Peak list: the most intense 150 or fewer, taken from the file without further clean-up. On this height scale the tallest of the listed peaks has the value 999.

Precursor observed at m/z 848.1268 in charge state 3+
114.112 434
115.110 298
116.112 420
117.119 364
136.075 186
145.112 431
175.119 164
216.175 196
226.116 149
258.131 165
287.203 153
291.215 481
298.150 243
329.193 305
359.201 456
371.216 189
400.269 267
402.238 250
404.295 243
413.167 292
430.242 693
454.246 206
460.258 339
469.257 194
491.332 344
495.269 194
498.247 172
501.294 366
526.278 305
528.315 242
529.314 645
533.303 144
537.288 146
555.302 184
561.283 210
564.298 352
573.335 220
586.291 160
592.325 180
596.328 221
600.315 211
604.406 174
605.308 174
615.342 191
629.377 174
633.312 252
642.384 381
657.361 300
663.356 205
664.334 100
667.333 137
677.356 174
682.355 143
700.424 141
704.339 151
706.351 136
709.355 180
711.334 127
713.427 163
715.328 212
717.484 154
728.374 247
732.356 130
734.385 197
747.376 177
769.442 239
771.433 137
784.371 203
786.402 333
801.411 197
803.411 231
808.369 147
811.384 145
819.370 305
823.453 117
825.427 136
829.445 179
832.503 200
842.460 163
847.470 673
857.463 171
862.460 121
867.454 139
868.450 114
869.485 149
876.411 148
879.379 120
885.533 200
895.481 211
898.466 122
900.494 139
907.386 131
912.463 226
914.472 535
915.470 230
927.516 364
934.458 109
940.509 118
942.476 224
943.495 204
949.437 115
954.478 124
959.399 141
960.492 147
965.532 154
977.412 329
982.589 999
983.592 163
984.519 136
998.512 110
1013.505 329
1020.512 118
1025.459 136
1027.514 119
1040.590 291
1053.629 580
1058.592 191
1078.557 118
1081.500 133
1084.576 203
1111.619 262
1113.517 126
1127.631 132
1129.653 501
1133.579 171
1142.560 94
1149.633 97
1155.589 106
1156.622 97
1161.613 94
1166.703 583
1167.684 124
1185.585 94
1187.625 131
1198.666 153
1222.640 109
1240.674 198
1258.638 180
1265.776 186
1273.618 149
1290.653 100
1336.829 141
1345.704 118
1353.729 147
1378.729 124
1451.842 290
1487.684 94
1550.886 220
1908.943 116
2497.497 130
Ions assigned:
- y1, 291.215
- y2, 404.295
- y3, 491.332
- y4, 604.406
- y5, 717.484
- y9, 1129.653
- y11, 1345.704
- y16^2, 943.495
- b3, 400.269
- b4, 528.315
- b5, 657.361
- b6, 786.402
- b7, 914.472
- b9, 1084.576
- y10-H2O, 1240.674
- y20-NH3^2, 1155.589
- a5, 629.377
- parent-NH3^3, 842.460
- reporter ion, 114.112
- reporter ion, 115.110
- reporter ion, 116.112
- reporter ion, 117.119
- b7 iso1, 915.470
Candidate peptides:
- [+144.1021]-AIAQEEQVALSEPAEDLLSLK[+144.1021]	0.90
Modifications: an iTRAQ 4-plex tag on the N-terminus and an iTRAQ 4-plex tag on K21 | Formula: C106[13C]6H188N26[15N]2O38 | Cleavages seen: 13 of 20 | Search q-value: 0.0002 | Protein match: Transcription termination/antitermination protein NusA (nusA, A0A2W1K6K7) | Position in protein: 420-440 | Taxon: Acidithiobacillus ferrooxidans | Measured neutral mass: 2541.359 Da | Order not fixed by the main ion series: A1-A3, V8-A9, S11-E12, P13-D16

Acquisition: Organism of origin: Acidithiobacillus ferrooxidans ATCC 53993. Cells washed, sonicated; proteins precipitated, reduced (TCEP), alkylated (MMTS), trypsin-digested, iTRAQ 4-plex labelled (114 control, 115 adapted 100 mM CdSO4, 116 75 mM CdSO4 shock), pooled; nanoLC C18 250 min gradient, TripleTOF 5600 IDA. The sample: strain: ATCC 53993; material: cells; itraq mix: control (114), adapted to 100 mM CdSO4 (115), 60 min shock in 75 mM CdSO4 (116). Proteolytic enzyme: trypsin. Measurements were performed with TripleTOF 5600 as the instrument.